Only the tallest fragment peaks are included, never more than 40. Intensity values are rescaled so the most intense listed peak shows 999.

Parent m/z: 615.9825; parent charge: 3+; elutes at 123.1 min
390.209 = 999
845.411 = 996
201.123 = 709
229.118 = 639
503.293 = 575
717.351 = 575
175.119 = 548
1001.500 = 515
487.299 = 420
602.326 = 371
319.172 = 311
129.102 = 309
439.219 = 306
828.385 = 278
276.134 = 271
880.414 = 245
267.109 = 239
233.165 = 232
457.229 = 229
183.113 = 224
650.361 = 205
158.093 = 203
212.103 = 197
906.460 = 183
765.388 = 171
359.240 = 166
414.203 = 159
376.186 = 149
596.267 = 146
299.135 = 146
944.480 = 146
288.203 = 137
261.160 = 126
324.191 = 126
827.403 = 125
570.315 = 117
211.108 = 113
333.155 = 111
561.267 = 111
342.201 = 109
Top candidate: EVIDIFQGVQDDQALR [high, 99%]
PTMs: none; Mass error: -0.6 ppm; Bonds covered: 13 of 15; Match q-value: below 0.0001; From protein: Succinate--CoA ligase [GDP-forming] subunit beta, mitochondrial (SUCLG2, A0A8P4GB30); Order not fixed by the main ion series: E1-V2, F6-Q7
Peak annotations:
158.09  y1-NH3
175.12  y1
201.12  a2
211.11  b2-H2O
229.12  b2
233.17  int IF-CO
261.16  int IF
276.13  int FQ
288.20  y2
324.19  b3-H2O
333.16  int FQG
342.20  b3
359.24  y3
376.19  int DIF
414.20  y7-H2O^2
439.22  b4-H2O
457.23  b4
487.30  y4
570.32  b5
602.33  y5
717.35  y6
827.40  y7-H2O
828.39  y7-NH3
845.41  y7
944.48  y8
1001.50  y9

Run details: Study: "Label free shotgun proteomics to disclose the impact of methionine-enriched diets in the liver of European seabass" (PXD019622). The sample was sourced from Dicentrarchus labrax. Sample details: material: liver; time: 85 days of feeding. Enzymatic digestion was performed using trypsin. The instrument was Q Exactive.